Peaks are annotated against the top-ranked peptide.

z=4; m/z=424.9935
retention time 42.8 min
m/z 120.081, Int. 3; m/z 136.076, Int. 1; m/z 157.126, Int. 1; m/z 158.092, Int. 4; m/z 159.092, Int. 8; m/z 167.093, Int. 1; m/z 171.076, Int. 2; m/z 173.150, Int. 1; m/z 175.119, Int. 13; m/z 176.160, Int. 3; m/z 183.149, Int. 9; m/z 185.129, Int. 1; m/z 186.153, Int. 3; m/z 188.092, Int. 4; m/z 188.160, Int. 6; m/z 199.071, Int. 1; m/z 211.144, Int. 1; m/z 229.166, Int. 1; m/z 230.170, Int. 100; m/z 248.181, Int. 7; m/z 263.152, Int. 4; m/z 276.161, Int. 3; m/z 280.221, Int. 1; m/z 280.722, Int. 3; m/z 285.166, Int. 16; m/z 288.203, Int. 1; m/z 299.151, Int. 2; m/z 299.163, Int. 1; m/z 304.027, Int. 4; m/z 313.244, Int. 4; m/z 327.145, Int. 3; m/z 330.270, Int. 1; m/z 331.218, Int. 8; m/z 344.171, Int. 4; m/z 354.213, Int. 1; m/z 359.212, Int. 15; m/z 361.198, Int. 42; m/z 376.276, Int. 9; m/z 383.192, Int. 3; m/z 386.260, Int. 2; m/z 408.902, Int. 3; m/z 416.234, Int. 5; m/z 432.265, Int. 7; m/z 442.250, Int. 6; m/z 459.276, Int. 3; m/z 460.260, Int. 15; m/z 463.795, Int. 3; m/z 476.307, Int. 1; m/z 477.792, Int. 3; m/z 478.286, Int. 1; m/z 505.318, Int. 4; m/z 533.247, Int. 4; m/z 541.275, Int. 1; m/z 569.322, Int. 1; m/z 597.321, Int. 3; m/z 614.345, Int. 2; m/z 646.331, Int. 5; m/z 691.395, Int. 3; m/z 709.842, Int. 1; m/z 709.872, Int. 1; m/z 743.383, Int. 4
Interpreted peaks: 158.092 -> y1-NH3, 159.092 -> immonium W, 175.119 -> y1, 230.170 -> intact tag, 299.163 -> b3++, 331.218 -> a1, 344.171 -> y2-NH3, 359.212 -> b1, 361.198 -> y2, 383.192 -> int. PLGD, 432.265 -> a2, 442.250 -> b2-H2O, 460.260 -> b2, 477.792 -> b4++, 533.247 -> y4, 569.322 -> a3, 597.321 -> b3, 646.331 -> y5, 743.383 -> y6
First choice: [+229.1629]-ETHK[+229.1629]PLGDWR
Estimated confidence: almost certain, 99%
Mods: a TMT 6/10/11-plex tag on the N-terminus and a TMT 6/10/11-plex tag on K4
Elemental formula: C71[13C]8H123N19[15N]2O20
Calculated mass: 1695.9462 Da
Precursor error: -0.8 ppm
Intensity explained: 65%
Bond coverage: 8 of 9
Protein: Delta-1-pyrroline-5-carboxylate dehydrogenase, mitochondrial (Aldh4a1, Q8CHT0)
Location: 548-557
Species: Mus musculus
Observed mass: 1695.945 Da
Residues whose order the peaks leave open: G7-D8

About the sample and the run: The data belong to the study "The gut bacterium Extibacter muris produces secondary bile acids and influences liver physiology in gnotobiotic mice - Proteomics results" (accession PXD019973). The sample is from Mus musculus. Conditions of this sample: material: liver. Protease for the digest: trypsin. Run on Q Exactive HF.